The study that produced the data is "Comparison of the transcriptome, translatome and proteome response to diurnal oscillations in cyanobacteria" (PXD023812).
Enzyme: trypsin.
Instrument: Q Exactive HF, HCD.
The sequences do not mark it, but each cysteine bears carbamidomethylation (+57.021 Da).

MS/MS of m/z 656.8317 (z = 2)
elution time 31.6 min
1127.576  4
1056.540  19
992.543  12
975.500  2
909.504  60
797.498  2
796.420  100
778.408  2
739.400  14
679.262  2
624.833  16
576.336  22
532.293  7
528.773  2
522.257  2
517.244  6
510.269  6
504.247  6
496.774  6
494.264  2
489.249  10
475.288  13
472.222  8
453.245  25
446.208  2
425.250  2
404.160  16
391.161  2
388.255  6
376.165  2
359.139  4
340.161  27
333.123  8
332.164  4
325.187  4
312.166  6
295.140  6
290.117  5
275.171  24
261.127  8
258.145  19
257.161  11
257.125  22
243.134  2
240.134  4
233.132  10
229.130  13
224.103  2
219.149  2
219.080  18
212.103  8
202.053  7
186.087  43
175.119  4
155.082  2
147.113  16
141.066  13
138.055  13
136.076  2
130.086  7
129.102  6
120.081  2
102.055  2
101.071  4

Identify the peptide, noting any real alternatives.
{"GGAAM[Oxidation]LGYTSIQK": "99%"}

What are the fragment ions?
{"101.07": "imm. Q", "129.10": "y1-H2O", "130.09": "y1-NH3", "136.08": "imm. Y", "147.11": "y1", "186.09": "b3", "219.08": "internal AM[Oxidation]", "229.13": "a4", "233.13": "internal M[Oxidation]L-CO", "257.13": "b4", "257.16": "y2-H2O", "258.15": "y2-NH3", "261.13": "internal M[Oxidation]L", "275.17": "y2", "290.12": "internal AAM[Oxidation]", "332.16": "internal AM[Oxidation]L", "340.16": "b5-CH4SO", "376.17": "a5", "388.26": "y3", "404.16": "b5", "453.25": "b6-CH4SO", "475.29": "y4", "489.25": "a6", "496.77": "y9-CH4SO++", "510.27": "b7-CH4SO", "517.24": "b6", "528.77": "y9++", "576.34": "y5", "624.83": "precursor-CH4SO++", "739.40": "y6", "778.41": "y7-H2O", "796.42": "y7", "909.50": "y8", "992.54": "y9-CH4SO", "1056.54": "y9", "1127.58": "y10"}

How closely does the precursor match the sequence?
The deviation from the calculated m/z of 656.8319 is -0.3 ppm.

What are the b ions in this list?
b3, b4, b5 and b6.

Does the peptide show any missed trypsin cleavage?
No, none.

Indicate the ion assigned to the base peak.
At m/z 796.420 the ion is y7, which denotes the last 7 residues (GYTSIQK), charge 1+.